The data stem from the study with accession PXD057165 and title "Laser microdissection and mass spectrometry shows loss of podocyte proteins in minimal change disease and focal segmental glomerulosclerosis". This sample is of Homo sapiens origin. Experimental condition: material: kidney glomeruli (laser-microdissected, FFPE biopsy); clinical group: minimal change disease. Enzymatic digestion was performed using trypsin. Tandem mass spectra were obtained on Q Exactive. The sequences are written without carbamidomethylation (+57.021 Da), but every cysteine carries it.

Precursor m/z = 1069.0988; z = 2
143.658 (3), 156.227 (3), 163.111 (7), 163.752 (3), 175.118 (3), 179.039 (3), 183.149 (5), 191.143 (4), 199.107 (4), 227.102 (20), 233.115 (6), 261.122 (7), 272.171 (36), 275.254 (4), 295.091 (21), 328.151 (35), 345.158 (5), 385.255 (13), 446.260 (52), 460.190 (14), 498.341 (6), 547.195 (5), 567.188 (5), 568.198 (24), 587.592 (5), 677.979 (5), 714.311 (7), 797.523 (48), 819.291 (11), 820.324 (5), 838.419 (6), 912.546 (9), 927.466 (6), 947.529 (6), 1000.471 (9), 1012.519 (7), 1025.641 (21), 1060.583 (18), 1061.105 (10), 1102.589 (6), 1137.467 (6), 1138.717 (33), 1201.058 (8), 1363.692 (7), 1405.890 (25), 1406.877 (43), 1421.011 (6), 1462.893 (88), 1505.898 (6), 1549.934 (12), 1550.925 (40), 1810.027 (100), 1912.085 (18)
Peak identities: 175.12 is y1+ +R; 272.17 is y2+ +P; 385.26 is y3+ +L; 498.34 is y4+ +L; 797.52 is y7+ +SLV; 912.55 is y8+ +D; 1025.64 is y9+ +I; 1138.72 is y10+ +L; 1405.89 is y13+ +PGL; 1462.89 is y14+ +G; 1549.93 is y15+ +S; 1810.03 is y17+ +PY; 227.10 is b2+ +PE; 328.15 is b3+ +T; 947.53 is y18-NH3++; 714.31 is b7-H2O+; 199.11 is a2+; 1060.58 is p-NH3++; 261.12 is internal PY
Candidate: PETPYSGPGLLIDSLVLLPR
Estimated confidence: 0.99
Modifications: none
Chemical formula: C99H161N23O29
Theoretical neutral mass: 2136.1831 Da
Error: -0.0 ppm
Explained intensity: 57%
Bonds covered: 13 of 19
Protein: Laminin subunit beta-2 (LAMB2, P55268)
Position in protein: 704-723
Precursor neutral mass: 2136.183 Da
Cleavage: one end was not made by the enzyme
Stretches of unproven order: P1-E2, P4-Y5, P8-L10, S14-V16